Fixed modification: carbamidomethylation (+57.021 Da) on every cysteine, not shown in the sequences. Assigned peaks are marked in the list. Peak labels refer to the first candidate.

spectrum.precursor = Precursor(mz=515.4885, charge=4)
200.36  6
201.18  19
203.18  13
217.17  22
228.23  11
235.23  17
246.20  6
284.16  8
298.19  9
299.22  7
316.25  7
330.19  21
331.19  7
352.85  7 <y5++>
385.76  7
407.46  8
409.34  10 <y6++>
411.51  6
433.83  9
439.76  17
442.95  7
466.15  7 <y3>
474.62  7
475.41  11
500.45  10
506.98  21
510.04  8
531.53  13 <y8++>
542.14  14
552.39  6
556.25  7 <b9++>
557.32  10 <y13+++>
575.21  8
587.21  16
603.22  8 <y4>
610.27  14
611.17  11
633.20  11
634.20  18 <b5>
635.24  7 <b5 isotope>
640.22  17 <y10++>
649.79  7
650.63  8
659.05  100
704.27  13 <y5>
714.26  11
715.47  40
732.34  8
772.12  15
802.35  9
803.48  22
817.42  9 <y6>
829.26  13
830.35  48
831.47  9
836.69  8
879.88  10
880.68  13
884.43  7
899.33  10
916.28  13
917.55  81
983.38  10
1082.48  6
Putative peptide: M(ox)RSENFGCLMITHYQR, probable, 90%
Calculated mass: 2057.9234 Da; Precursor mass error: +0.7 ppm; Cleavages seen: 9 of 15; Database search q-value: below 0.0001; Source protein: Vegetative protein 296 (sufC, P80866); Position in protein: 193-208; Observed mass: 2057.925 Da

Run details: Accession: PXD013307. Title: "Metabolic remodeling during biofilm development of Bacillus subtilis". The sample originates from Bacillus subtilis subsp. subtilis NCIB 3610 = ATCC 6051 = DSM 10. The protease here was trypsin. How were the ions fragmented? By HCD. Fragment m/z values are accurate only to about 0.5.